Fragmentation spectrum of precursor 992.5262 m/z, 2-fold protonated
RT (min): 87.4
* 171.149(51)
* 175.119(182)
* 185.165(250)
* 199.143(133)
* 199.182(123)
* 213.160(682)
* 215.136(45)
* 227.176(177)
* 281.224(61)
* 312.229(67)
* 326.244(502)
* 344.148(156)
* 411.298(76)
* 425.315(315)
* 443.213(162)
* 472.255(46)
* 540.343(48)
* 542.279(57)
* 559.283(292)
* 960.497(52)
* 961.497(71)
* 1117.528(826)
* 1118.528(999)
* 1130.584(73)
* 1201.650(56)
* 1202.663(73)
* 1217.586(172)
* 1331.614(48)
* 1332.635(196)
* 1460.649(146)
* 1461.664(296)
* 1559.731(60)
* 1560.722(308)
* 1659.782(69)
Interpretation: VLIVVEDVPQFADSPAER [near certain, 99%]
Chemical formula: C89H142N22O29
Precursor mass error: +3.3 ppm
Intensity explained: 74%
Precursor neutral mass: 1983.038 Da
Order not shown by the fragments: V1-L2, V5-E6, D7-V8, P9-D13, P15-E17
Fragment matches: y1 = 175.119, y4 = 472.255, y5 = 559.283, y10 = 1117.528, y12 = 1331.614, y14 = 1559.731, b2 = 213.160, b3 = 326.244, b4 = 425.315, a2 = 185.165, int VV-CO = 171.149, int VV = 199.143, int LI-CO = 199.182, int LI = 227.176, int IVV = 312.229, int VED = 344.148, int VVED = 443.213, y10 13C = 1118.528

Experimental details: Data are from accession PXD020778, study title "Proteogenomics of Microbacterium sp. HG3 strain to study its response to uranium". Taxonomy: Microbacterium sp. The sample: strain: HG3. The sample was digested using trypsin. Analysis was carried out on Q Exactive HF.